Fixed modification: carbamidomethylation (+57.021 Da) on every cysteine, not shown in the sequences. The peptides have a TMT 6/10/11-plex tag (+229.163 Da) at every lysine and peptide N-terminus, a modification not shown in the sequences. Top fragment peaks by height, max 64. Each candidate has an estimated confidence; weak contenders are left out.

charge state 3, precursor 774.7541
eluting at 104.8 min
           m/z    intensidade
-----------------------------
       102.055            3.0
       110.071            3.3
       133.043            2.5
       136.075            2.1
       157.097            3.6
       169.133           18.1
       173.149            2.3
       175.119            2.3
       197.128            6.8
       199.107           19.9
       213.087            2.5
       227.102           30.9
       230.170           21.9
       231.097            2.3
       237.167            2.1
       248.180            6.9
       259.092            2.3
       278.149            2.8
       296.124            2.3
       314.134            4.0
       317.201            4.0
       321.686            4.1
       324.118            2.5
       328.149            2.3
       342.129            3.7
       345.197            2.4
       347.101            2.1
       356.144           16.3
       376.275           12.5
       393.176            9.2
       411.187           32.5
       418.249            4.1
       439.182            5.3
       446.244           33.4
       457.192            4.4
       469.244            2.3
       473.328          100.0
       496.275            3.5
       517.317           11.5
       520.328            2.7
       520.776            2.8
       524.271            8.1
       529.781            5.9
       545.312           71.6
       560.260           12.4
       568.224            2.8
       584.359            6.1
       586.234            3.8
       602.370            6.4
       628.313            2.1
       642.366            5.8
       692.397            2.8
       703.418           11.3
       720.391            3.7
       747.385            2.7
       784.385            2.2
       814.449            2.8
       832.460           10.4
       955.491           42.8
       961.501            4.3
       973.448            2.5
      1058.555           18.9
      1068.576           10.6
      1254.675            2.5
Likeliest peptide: SEVPPTDIPVPEETEPK
ID confidence: 99%
Also possible: n/a
Modifications: only the fixed ones
Formula: C98[13C]8H170N20[15N]2O35
Mass error: -0.1 ppm
Bonds covered: 13 of 16
Measured neutral mass: 2321.240 Da
Residues whose order the peaks leave open: P5-D7, P9-V10
Peak labels:
102.055: E immonium
169.133: internal VP-CO
197.128: internal VP
199.107: internal PT
213.087: internal ET-H2O
227.102: internal PE
230.170: tag ion
231.097: internal ET
237.167: y2²⁺
259.092: internal EE
296.124: internal PTD-H2O
314.134: internal PTD
317.201: b1
328.149: internal TEP
356.144: internal PEE
376.275: y1
411.187: internal PPTD
418.249: a2
446.244: b2
457.192: internal PEET
473.328: y2
517.317: a3
520.776: y7-H2O²⁺
524.271: internal PPTDI
529.781: y7²⁺
545.312: b3
584.359: y3-H2O
586.234: internal PEETE
602.370: y3
642.366: b4
703.418: y4
814.449: y5-H2O
832.460: y5
955.491: b7
961.501: y6
1058.555: y7
1068.576: b8
1254.675: y9

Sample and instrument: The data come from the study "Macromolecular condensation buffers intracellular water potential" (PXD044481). Organism: Mus musculus. Recorded for this sample: material: primary lung fibroblasts; tmt channels: control, hypoosmotic, hyperosmotic, low temperature, high temperature (duplicates) mixed in one run. Proteolytic enzyme: trypsin. Peptides were fragmented with HCD and the spectra were recorded on Q Exactive.